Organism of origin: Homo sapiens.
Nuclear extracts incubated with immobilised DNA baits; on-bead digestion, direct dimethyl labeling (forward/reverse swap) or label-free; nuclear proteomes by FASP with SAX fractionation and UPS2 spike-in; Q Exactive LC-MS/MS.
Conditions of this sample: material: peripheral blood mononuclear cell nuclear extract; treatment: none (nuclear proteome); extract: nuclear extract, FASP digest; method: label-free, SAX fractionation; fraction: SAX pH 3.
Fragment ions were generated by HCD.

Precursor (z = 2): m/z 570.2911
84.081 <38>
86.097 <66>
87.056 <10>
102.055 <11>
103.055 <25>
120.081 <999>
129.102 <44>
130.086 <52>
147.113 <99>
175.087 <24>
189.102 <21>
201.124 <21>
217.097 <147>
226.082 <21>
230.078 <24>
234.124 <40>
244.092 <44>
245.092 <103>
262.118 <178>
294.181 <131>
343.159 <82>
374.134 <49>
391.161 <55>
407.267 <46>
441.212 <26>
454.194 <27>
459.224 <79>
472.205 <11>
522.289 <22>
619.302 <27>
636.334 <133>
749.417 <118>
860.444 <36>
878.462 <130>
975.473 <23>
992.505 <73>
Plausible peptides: {"FNELNDLFK": "secure, 99%"}
Molecular formula: C53H78N12O16
Mass error: +1.6 ppm
Share of listed intensity explained: 87%
Bond coverage: 8 of 8
Protein match: Plastin-2 (LCP1, P13796)
Residues: 31-39
Protein's organism: Homo sapiens
Measured neutral mass: 1138.568 Da
Residues the ladder does not order: none
Fragment annotation:
147.113,y(1)
294.181,y(2)
407.267,y(3)
522.289,y(4)
636.334,y(5)
749.417,y(6)
878.462,y(7)
992.505,y(8)
262.118,b(2)
391.161,b(3)
129.102,y(1)-H2O
130.086,y(1)-NH3
619.302,y(5)-NH3
860.444,y(7)-H2O
245.092,b(2)-NH3
374.134,b(3)-NH3
234.124,a(2)
226.082,int NE-H2O
230.078,int ND
244.092,int NE
343.159,int LND
472.205,int ELND
84.081,immonium K-NH3
86.097,immonium L/I
87.056,immonium N
102.055,immonium E
120.081,immonium F